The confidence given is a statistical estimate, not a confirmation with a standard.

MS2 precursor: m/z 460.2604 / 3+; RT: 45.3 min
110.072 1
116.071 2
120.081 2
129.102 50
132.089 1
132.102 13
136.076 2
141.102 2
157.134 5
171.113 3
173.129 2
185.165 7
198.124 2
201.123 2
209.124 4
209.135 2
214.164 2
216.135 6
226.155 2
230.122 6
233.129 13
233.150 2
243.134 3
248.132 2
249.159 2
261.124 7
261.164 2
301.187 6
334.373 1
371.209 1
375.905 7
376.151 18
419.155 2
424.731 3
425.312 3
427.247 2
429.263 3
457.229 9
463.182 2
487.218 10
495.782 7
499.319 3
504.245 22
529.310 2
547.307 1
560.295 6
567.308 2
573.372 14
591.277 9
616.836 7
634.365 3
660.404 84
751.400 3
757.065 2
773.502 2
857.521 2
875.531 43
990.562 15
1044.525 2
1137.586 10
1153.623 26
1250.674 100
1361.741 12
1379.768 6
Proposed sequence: KPYDSKSLRTAL, probability 99%
Mods: none; Intensity explained: 69%; Bonds covered: 8 of 11; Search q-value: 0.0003; Order not shown by the fragments: L8-A11
Interpreted peaks:
110.072 1 unassigned
116.071 2 unassigned
120.081 2 unassigned
129.102 50 unassigned
132.089 1 unassigned
132.102 13 y1
136.076 2 Imm-Y
141.102 2 unassigned
157.134 5 unassigned
171.113 3 unassigned
173.129 2 int(SL-CO)
185.165 7 unassigned
198.124 2 int(SK-H2O)
201.123 2 int(SL)
209.124 4 unassigned
209.135 2 unassigned
214.164 2 unassigned
216.135 6 int(SK)
226.155 2 b2
230.122 6 unassigned
233.129 13 int(PY-CO)
233.150 2 unassigned
243.134 3 unassigned
248.132 2 unassigned
249.159 2 unassigned
261.124 7 int(PY)
261.164 2 unassigned
301.187 6 unassigned
334.373 1 unassigned
371.209 1 b3-H2O
375.905 7 unassigned
376.151 18 int(PYD)
419.155 2 unassigned
424.731 3 unassigned
425.312 3 unassigned
427.247 2 unassigned
429.263 3 y8-H2O++
457.229 9 unassigned
463.182 2 int(PYDS)
487.218 10 b4-NH3
495.782 7 y9++
499.319 3 unassigned
504.245 22 b4
529.310 2 unassigned
547.307 1 unassigned
560.295 6 unassigned
567.308 2 unassigned
573.372 14 y5
591.277 9 b5
616.836 7 y11-H2O++
634.365 3 unassigned
660.404 84 y6
751.400 3 unassigned
757.065 2 unassigned
773.502 2 unassigned
857.521 2 y8-H2O
875.531 43 y8
990.562 15 y9
1044.525 2 unassigned
1137.586 10 unassigned
1153.623 26 y10
1250.674 100 y11
1361.741 12 unassigned
1379.768 6 unassigned

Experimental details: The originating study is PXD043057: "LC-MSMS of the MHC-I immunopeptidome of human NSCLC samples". The sample was sourced from Homo sapiens. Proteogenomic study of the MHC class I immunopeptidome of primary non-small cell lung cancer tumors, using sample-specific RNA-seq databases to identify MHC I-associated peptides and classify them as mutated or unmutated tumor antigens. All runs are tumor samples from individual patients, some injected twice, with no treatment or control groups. The sample: material: lung tumor tissue; clinical group: non-small cell lung carcinoma; extract: MHC class I immunoprecipitation (W6/32), eluted peptides. The peptides were not produced by a protease digestion step. Acquisition was done on orbitrap.